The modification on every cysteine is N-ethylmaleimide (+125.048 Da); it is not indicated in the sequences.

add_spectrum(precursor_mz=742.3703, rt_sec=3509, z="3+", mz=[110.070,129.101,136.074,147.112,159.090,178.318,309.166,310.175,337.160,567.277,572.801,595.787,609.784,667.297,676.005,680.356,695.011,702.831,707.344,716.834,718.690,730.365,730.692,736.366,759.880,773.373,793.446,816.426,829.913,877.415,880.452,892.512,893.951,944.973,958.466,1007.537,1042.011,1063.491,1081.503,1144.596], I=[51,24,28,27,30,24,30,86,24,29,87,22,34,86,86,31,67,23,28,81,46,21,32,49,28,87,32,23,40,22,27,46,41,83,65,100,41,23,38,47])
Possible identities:
1. AAGHEQLSTWHDVLIQEYK	99%
Mass error: -1.0 ppm | Backbone bonds with an ion: 16 of 18 | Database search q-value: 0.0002 | Protein: Structural maintenance of chromosomes protein 5 (FGENESH: predicted gene_5.146, A0A0K3CDW1) | Residues: 262-280 | Organism: Rhodotorula toruloides | Residues the ladder does not order: S8-W10
Peak identities: 1007.54: y8, 572.80: y9^2+, 773.37: b14^2+, 667.30: b12^2+, 310.18: y2, 676.01: y16^3+, 944.97: y15^2+, 716.83: b13^2+, 695.01: y17^3+, 958.47: b17^2+, 110.07: imm. H, 736.37: p-18^3+, 1144.60: y9, 718.69: y18^3+, 892.51: y7, 893.95: b16^2+, 1042.01: y17^2+, 829.91: b15^2+, 1081.50: b10, 609.78: b11^2+, 793.45: y6, 680.36: y5, 159.09: imm. W, 309.17: a4, 567.28: y4, 759.88: y12^2+, 707.34: b7, 136.07: imm. Y, 147.11: y1, 880.45: y14^2+, 129.10: y1-18, 337.16: b4, 816.43: y13^2+, 1063.49: b10-18, 877.42: b9-18

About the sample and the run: The study's record names Yarrowia lipolytica and Rhodotorula toruloides. The sample: strain: IFO0880; material: cells; method: label-free data-dependent acquisition, Orbitrap Fusion Lumos. The sample was digested using trypsin. These are HCD spectra.